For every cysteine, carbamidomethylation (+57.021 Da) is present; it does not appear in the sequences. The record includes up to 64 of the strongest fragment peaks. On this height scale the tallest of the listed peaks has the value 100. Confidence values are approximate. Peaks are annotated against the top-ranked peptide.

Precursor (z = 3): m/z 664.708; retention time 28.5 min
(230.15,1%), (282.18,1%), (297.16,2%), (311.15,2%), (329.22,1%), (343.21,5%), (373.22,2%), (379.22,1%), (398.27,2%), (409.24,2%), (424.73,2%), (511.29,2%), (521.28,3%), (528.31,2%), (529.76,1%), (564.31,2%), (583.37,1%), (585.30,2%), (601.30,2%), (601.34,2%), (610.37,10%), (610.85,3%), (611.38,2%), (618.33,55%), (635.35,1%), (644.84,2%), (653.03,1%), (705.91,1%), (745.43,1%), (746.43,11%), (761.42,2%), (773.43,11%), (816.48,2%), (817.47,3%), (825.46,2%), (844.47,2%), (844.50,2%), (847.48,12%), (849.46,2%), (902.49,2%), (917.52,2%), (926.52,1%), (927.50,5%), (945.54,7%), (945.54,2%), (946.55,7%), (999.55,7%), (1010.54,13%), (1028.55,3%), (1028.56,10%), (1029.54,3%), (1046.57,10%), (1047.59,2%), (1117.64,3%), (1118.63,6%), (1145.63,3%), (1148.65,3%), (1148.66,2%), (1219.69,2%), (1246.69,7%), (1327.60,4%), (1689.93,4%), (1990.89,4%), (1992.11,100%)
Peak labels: 521.28 y4 | 618.33 y5 +P | 746.43 y6 +K | 847.48 y7 +T | 946.55 y8 +V | 1047.59 y9 +T | 1148.65 y10 +T | 1219.69 y11 +A | 825.46 y15²⁺ | 343.21 b3 +VSR | 610.37 b6 +PGI | 773.43 b7 +Y | 844.47 b8 +A | 1046.57 b10 +TT | 1145.63 b11 +V | 1246.69 b12 +T | 601.30 y5-NH3 | 601.34 y11-H2O²⁺ | 927.50 b9-H2O | 1028.55 b10-H2O | 1029.54 b10-NH3 | 564.31 b11-H2O²⁺ | 816.48 a8 | 1117.64 a11 | 1992.11 p | 230.15 TK internal | 297.16 PAQ internal | 329.22 VTK internal
Candidate: VSRPGIYATTVTKPAQFR
Match confidence: 99%
Elemental formula: C90H146N26O25
Theoretical neutral mass: 1991.0952 Da
Bond coverage: 10 of 17
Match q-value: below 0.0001
Protein's organism: Caulobacter vibrioides
Measured neutral mass: 1991.102 Da
Residues the ladder does not order: V1-R3, P4-I6, A15-R18

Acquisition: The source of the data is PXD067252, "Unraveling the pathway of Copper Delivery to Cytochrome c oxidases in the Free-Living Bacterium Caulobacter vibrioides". Sample from Caulobacter vibrioides NA1000. Digestion: trypsin. Spectra from timsTOF Pro.